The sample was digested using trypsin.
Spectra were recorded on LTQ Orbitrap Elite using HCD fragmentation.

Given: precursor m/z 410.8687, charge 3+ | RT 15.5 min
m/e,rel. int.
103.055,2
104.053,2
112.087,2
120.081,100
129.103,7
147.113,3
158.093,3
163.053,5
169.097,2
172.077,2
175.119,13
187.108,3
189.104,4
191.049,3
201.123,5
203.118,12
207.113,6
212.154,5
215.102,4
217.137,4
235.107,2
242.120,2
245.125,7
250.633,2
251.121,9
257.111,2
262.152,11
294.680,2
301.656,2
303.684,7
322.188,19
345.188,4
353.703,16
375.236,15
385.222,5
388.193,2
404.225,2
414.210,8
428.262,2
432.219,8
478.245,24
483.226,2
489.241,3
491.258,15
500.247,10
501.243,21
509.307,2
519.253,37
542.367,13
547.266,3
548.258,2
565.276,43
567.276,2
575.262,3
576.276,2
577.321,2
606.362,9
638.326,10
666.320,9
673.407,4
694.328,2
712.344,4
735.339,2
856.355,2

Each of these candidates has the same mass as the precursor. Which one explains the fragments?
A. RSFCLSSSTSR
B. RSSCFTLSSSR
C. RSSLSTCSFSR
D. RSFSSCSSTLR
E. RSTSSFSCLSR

E: RSTSSFSCLSR.

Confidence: 0.99
Assigned peaks: 112.087: immonium R-NH3, 120.081: immonium F, 158.093: y(1)-NH3, 163.053: internal SC-CO, 175.119: y(1), 191.049: internal SC, 201.123: internal LS, 207.113: internal SF-CO, 235.107: internal SF, 245.125: y(2)-NH3, 251.121: b(5)-H2O++, 262.152: y(2), 345.188: b(3), 375.236: y(3), 404.225: a(4), 414.210: b(4)-H2O, 432.219: b(4), 478.245: y(4), 491.258: a(5), 501.243: b(5)-H2O, 519.253: b(5), 547.266: y(5)-H2O, 565.276: y(5), 638.326: a(6), 666.320: b(6), 694.328: y(6)-H2O, 712.344: y(6), 735.339: b(7)-H2O, 856.355: b(8)